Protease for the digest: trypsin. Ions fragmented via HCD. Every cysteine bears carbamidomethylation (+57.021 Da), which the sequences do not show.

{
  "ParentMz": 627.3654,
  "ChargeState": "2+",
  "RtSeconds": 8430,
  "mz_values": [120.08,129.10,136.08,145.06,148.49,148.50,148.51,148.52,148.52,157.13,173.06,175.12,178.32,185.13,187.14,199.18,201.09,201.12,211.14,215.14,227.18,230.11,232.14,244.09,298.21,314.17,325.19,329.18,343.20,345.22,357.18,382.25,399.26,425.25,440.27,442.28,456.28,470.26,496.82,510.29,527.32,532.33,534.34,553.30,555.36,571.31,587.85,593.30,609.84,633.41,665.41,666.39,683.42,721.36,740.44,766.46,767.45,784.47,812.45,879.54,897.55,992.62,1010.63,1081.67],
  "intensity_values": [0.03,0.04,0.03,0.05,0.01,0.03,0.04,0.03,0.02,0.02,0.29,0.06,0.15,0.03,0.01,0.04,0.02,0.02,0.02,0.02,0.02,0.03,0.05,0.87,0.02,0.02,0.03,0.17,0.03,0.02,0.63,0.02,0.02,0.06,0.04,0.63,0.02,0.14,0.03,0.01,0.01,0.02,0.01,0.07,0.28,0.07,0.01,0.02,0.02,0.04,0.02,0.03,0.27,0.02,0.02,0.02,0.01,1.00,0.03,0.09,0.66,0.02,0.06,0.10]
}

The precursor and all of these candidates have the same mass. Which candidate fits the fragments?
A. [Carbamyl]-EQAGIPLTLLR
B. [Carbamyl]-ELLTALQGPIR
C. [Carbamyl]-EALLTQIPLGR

C; [Carbamyl]-EALLTQIPLGR.

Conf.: 0.90
Fragment matches: 175.12: y1, 232.14: y2, 345.22: y3, 442.28: y4, 555.36: y5, 683.42: y6, 784.47: y7, 897.55: y8, 1010.63: y9, 1081.67: y10, 173.06: b1, 244.09: b2, 357.18: b3, 470.26: b4, 571.31: b5, 812.45: b7, 425.25: y4-NH3, 666.39: y6-NH3, 766.46: y7-H2O, 767.45: y7-NH3, 879.54: y8-H2O, 440.27: y8-H2O++, 992.62: y9-H2O, 496.82: y9-H2O++, 532.33: y10-H2O++, 553.30: b5-H2O, 145.06: a1, 329.18: a3, 157.13: internal-AL-CO, 185.13: internal-AL, 187.14: internal-LT-CO, 199.18: internal-LL-CO, 211.14: internal-IP, 215.14: internal-LT, 227.18: internal-LL, 230.11: internal-TQ, 298.21: internal-ALL, 325.19: internal-LTQ-H2O, 343.20: internal-LTQ, 399.26: internal-ALLT, 456.28: internal-LLTQ